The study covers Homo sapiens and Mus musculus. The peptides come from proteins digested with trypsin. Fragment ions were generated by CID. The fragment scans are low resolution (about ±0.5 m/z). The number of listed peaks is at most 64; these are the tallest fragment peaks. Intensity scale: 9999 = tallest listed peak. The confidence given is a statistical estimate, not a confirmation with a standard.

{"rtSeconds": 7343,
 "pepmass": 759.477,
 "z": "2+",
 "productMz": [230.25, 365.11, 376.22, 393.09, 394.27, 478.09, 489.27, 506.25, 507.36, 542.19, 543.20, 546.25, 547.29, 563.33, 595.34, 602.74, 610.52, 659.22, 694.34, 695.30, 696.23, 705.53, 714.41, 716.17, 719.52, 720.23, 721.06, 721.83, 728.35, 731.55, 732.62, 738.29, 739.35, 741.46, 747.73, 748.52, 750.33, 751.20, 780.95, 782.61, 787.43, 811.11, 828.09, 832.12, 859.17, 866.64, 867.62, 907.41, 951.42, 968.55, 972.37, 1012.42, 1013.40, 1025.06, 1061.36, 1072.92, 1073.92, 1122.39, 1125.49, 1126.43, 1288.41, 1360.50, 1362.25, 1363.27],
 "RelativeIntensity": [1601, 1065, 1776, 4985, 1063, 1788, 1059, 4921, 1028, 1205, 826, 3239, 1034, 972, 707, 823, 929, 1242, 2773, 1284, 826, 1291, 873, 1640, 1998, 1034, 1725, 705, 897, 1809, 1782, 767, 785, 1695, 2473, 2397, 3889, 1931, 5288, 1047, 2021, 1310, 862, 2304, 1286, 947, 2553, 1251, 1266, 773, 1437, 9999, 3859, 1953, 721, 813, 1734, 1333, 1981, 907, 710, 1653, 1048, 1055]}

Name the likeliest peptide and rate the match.
[TMT6plex]-YLPQQIGLK[TMT6plex]
Confidence: 99%

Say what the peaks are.
376.22 -> y1; 489.27 -> y2; 546.25 -> y3; 659.22 -> y4; 787.43 -> y5; 1012.42 -> y7; 563.33 -> y8^2; 393.09 -> b1; 506.25 -> b2; 972.37 -> b6; 365.11 -> a1; 1125.49 -> y8 or b8-NH3; 750.33 -> prec-H2O^2; 394.27 -> b1 M+1; 507.36 -> b2 M+1; 547.29 -> y3 M+1; 1013.40 -> y7 M+1

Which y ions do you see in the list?
y1, y2, y3, y4, y5, y7 and y8.